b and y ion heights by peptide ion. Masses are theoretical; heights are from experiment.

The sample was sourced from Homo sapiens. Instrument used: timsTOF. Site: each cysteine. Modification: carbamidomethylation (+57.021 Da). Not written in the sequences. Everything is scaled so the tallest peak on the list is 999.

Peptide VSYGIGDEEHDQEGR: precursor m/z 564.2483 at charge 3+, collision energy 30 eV
232.1404	149	y2
350.1711	134	b3
361.1830	124	y3
371.1674	214	y6++
407.1925	102	b4
435.6887	69	y7++
489.2416	124	y4
500.2100	132	y8++
520.2766	82	b5
557.7234	135	y9++
577.2980	46	b6
586.2341	898	y10++
604.2686	81	y5
642.7762	434	y11++
671.2869	999	y12++
741.3275	419	y6
752.8186	225	y13++
796.3346	577	y14++
870.3701	106	y7
999.4126	44	y8
1114.4396	70	y9
1171.4611	113	y10
1284.5450	48	y11
1341.5665	34	y12

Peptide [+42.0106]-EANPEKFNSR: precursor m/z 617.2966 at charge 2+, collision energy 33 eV
262.1510	112	y2
454.1932	476	b4
523.2623	143	y4
583.2358	244	b5
651.3573	321	y5
711.3308	217	b6
780.3999	999	y6
1059.4741	333	b9

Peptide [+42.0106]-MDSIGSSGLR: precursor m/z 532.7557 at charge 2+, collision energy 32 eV
289.0853	318	b2
345.2245	69	y3
376.1173	122	b3
432.2565	98	y4
489.2014	73	b4
519.2885	205	y5
546.2228	119	b5
576.3100	999	y6
633.2549	43	b6
689.3940	169	y7
776.4261	205	y8
891.4531	91	y9

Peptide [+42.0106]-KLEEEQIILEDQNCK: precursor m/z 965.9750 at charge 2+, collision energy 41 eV
413.2395	603	b3
421.1864	618	y3
549.2449	402	y4
664.2719	153	y5
671.3246	603	b5
793.3145	999	y6
799.3832	943	b6
906.3986	603	y7
912.4673	389	b7
1138.6354	368	b9
1267.6780	590	b10
1389.6678	250	y11
1647.7531	243	y13